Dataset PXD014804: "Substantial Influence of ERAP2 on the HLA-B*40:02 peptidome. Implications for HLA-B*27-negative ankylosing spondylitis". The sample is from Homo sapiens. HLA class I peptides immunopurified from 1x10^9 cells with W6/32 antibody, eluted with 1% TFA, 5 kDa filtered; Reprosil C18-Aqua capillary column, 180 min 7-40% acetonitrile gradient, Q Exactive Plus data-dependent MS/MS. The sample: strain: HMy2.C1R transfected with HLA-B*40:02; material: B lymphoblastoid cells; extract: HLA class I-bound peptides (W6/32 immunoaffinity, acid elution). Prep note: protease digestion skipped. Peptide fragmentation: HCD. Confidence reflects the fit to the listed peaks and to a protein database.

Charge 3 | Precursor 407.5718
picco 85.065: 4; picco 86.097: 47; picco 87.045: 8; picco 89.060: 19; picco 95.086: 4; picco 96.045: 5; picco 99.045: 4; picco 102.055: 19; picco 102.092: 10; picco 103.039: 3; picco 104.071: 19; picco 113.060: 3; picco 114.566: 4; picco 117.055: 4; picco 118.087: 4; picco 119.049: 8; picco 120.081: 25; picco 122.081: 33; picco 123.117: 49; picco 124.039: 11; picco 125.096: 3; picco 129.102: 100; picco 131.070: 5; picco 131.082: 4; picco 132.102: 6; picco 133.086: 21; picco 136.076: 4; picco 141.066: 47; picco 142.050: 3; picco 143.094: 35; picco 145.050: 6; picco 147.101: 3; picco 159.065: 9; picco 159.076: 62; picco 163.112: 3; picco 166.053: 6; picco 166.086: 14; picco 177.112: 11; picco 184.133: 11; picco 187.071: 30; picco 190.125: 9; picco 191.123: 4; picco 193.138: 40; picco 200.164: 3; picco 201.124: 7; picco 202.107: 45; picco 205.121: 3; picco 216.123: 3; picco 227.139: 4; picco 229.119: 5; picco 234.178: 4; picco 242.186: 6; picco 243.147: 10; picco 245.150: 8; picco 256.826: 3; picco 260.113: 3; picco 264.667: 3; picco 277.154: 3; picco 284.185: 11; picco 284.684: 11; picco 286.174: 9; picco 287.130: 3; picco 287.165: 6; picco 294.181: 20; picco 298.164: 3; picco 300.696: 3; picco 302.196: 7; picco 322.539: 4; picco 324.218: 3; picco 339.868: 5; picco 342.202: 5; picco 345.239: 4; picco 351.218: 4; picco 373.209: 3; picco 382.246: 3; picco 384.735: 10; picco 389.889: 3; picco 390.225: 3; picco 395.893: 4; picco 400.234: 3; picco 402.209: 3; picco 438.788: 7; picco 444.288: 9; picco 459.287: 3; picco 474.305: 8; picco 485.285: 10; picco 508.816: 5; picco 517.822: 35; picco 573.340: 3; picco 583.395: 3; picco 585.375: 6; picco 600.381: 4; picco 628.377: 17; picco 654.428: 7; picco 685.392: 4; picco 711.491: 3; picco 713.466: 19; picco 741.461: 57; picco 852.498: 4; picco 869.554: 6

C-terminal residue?
Phenylalanine (F)

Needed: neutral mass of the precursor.
1219.694 Da, the result of (m/z minus 1.00728) times 3.

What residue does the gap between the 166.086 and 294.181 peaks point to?
Gap 128.095: lysine (K), residue mass 128.095.

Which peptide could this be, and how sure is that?
GESALRSLIKF - 99%

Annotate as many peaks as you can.
- a2, 159.076
- imm L/I, 86.097
- y9++, 517.822
- b2, 187.071
- imm F, 120.081
- y2, 294.181
- imm E, 102.055
- y1, 166.086
- y8++, 474.305
- y7++, 438.788
- y9-H2O++, 508.816
- y6++, 382.246
- y2-NH3, 277.154
- y10-H2O++, 573.340

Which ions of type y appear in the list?
y1, y2, y6, y7, y8 and y9.

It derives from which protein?
BLOC-2 complex member HPS5 (HPS5, Q9UPZ3), residues 860 to 870.

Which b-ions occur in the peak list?
b2.

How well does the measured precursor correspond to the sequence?
From the calculated m/z, 407.5714, an error of +0.9 ppm follows.